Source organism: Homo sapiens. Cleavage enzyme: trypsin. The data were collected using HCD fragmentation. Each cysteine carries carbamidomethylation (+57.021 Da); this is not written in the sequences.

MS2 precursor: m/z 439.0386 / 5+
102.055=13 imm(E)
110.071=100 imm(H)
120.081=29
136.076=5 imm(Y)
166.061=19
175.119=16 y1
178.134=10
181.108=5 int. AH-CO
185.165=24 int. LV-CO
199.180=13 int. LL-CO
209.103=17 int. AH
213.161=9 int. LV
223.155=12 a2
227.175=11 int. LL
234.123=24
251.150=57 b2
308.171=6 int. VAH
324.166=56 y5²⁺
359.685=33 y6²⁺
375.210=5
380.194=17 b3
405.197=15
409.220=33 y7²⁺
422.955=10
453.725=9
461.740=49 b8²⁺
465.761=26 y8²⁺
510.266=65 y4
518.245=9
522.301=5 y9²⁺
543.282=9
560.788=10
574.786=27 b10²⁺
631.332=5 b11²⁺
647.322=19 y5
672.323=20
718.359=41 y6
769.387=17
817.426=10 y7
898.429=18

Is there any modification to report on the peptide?
No, none.

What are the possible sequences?
LHEVGRTEPELLVAHAYTR
Confidence: very strong